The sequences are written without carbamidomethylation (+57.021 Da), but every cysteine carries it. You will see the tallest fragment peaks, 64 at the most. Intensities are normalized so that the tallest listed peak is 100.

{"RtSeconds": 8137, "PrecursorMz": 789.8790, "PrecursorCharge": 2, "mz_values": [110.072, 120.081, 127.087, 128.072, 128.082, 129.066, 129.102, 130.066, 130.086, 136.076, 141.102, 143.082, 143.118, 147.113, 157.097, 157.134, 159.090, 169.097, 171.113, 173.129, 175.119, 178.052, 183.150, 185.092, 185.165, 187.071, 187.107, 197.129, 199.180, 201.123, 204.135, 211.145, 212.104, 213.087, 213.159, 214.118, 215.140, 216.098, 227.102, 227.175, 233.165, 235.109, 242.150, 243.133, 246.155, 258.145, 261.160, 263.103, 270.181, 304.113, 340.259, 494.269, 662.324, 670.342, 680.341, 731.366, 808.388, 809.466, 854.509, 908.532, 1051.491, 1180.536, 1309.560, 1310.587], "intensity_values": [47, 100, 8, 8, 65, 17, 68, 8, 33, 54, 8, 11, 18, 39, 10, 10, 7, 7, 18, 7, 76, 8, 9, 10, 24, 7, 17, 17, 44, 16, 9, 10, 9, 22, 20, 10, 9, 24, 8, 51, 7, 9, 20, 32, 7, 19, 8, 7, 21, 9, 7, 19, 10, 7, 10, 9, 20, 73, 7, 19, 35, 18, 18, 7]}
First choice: GVLEQ[+0.9840]GWQADFATR - 99%
Calculated monoisotopic mass: 1577.7474 Da | Bond coverage: 8 of 13 | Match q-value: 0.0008 | From protein: COP9 signalosome complex subunit 8 (COPS8, A0A674GLB8) | Protein positions: 147-160 | Species: Taeniopygia guttata | Measured neutral mass: 1577.743 Da | Residues the ladder does not order: G1-V2, G6-W7, A9-D10, F11-T13
Annotated peaks: immonium F 120.08 | y1 175.12 | a2 129.10 | y9 1051.49 | b3 270.18 | y7 808.39 | y4 494.27 | y10 1180.54 | y11 1309.56 | b2 157.10 | y6-H2O 662.32 | y6 680.34 | immonium W 159.09

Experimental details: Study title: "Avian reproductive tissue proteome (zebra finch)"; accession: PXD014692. Organism of origin: Taeniopygia guttata. The sample: run type: fraction series; extract: RIPA buffer protein extract, SDS-PAGE in-gel tryptic digest. The protease used was trypsin. Instrument: Q Exactive (fragmentation by HCD).